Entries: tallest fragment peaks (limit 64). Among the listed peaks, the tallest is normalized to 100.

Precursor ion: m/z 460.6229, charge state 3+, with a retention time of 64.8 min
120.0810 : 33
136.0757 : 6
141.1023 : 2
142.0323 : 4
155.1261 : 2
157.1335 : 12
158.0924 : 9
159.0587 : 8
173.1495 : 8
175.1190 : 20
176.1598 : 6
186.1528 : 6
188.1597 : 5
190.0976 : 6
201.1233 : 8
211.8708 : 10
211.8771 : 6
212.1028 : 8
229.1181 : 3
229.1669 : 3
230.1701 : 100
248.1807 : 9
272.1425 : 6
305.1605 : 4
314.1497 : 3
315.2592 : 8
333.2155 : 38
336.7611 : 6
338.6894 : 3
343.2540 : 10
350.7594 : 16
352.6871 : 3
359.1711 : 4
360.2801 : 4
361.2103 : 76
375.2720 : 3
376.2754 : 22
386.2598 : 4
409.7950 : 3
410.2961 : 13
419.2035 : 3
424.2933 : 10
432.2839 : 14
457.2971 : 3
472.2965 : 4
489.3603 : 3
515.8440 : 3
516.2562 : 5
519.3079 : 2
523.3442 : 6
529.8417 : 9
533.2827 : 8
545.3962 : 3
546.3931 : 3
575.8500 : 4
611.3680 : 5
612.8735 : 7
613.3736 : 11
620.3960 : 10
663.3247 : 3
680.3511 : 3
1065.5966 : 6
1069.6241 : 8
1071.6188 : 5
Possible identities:
1. (+229.16)-IK(+229.16)FPNFR [secure, 99%]
Theoretical neutral mass: 1378.8491 Da
Cleavages seen: 5 of 6
Protein: MICOS complex subunit MIC13 (Micos13, Q8R404)
Position in protein: 76-82
Measured neutral mass: 1378.847 Da
Fragment annotation: y1 175.1190 | y4 533.2827 | y5 680.3511 | y6 2+ 519.3079 | b1 343.2540 | b2 2+ 350.7594 | b3 2+ 424.2933 | b5 2+ 529.8417 | y1-NH3 158.0924 | y2-NH3 305.1605 | y3-NH3 419.2035 | y4-NH3 516.2562 | y5-NH3 663.3247 | a1 315.2592 | internal FPN 359.1711 | F immonium 120.0810 | intact tag 230.1701

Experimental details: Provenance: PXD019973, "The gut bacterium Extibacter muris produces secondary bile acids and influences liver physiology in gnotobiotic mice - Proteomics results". Biological source: Mus musculus. Experimental condition: material: liver. Peptides were generated by digestion with trypsin. The mass spectrometer was Q Exactive HF.